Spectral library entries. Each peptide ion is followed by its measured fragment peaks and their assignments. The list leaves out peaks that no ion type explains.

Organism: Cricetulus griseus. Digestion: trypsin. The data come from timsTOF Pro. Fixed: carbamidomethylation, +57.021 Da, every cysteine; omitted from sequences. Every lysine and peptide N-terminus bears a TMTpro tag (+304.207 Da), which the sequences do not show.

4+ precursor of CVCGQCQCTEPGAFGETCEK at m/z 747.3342
-----
120.0820 100 <imm(F)>
451.3240 46 <y1>
465.2450 16 <b1>
564.3090 35 <b2>
580.3610 72 <y2>
724.3380 35 <b3>
740.3910 48 <y3>
781.3670 34 <b4>
841.4370 17 <y4>
909.4260 60 <b5>
1357.5450 15 <b8>
-----
Estimated probability: 0.99

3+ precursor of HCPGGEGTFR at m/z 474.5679
-----
102.0550 7 <imm(E)>
110.0720 100 <imm(H)>
120.0810 90 <imm(F)>
414.2810 11 <a1>
442.2710 15 <b1>
463.2320 4 <y4-NH3>
609.2970 5 <y5>
666.3190 4 <y6>
723.3420 27 <y7>
820.3930 14 <y8>
-----
Estimated probability: 0.99

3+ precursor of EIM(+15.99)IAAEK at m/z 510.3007
-----
305.2160 6 <tag ion>
434.2570 77 <b1>
451.3230 17 <y1>
519.3450 14 <a2>
547.3410 100 <b2>
580.3610 8 <y2>
630.3750 23 <b3-CH4SO>
651.3950 14 <y3>
694.3720 40 <b3>
-----
Estimated probability: 0.99